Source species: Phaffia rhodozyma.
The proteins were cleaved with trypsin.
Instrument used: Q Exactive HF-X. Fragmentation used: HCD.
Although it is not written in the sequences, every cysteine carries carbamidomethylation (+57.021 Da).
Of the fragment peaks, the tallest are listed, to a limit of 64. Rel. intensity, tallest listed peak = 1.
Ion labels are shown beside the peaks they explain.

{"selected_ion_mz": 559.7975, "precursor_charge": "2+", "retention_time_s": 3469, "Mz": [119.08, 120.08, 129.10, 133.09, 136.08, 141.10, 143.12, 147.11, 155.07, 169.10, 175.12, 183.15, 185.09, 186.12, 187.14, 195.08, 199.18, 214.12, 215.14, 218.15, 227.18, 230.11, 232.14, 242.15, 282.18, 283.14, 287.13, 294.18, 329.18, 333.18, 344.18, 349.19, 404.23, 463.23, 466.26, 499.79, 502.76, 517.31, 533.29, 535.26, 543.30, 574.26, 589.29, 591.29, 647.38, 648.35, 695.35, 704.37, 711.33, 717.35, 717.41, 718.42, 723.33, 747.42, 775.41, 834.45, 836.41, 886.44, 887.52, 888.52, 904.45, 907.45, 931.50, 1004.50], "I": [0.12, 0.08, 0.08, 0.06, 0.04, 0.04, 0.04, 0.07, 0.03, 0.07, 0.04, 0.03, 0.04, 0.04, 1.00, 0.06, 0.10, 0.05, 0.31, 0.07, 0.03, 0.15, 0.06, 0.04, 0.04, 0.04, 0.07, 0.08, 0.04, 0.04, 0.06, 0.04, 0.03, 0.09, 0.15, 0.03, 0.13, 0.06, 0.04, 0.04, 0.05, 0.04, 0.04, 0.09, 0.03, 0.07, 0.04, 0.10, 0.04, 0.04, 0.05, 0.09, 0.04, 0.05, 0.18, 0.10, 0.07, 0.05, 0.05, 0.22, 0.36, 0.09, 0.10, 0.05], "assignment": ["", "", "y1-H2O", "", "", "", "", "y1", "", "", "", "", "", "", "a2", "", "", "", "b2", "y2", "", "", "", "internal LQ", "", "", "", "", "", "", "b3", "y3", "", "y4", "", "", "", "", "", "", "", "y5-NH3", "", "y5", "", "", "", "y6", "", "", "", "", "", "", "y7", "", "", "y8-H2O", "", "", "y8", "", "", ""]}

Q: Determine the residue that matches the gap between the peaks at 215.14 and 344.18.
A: The step is 129.04; glutamate (E) has residue mass 129.04 and matches it.

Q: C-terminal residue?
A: That is lysine (K).

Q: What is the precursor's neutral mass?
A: The expression (m/z − 1.00728) × 2 evaluates to 1117.580 Da.

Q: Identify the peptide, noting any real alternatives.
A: TLEALQNMAK - 0.99
Likely interfering peptide: TQGIALSLGEK [z=2] - b2 230.11, b3 287.13, y3 333.18, y5 533.29, y7 717.41, y9 887.52